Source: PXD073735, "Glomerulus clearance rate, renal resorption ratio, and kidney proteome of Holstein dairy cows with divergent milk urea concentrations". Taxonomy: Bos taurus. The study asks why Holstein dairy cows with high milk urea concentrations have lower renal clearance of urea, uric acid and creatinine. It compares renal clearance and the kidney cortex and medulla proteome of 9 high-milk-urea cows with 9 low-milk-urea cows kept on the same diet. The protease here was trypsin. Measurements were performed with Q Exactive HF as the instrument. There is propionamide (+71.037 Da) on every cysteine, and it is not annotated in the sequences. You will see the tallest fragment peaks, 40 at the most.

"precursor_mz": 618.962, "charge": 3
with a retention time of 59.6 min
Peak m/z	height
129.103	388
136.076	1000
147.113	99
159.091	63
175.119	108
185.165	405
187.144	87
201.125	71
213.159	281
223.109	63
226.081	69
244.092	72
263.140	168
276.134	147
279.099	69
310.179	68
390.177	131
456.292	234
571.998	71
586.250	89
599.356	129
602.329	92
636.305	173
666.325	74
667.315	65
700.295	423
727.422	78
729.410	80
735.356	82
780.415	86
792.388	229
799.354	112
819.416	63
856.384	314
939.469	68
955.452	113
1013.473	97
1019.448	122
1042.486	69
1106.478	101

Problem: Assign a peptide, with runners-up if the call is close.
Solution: LVFQNFSYGVNEM(ox)YK [secure, 99%]

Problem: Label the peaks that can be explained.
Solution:
147.113,y1
310.179,y2
586.250,y4
700.295,y5
856.384,y7
1019.448,y8
1106.478,y9
213.159,b2
602.329,b5
129.103,y1-H2O
792.388,y7-CH4SO
955.452,y8-CH4SO
1042.486,y9-CH4SO
185.165,a2
226.081,internal-NE-H2O
244.092,internal-NE
276.134,internal-FQ
390.177,internal-FQN
136.076,Y immonium

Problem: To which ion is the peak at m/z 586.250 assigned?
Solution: It is y4 at m/z 586.250: the last 4 residues (EMYK), charge 1+.

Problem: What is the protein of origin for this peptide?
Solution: L-2-hydroxyglutarate dehydrogenase, mitochondrial (L2HGDH, A7MBI3), residues 360 to 374.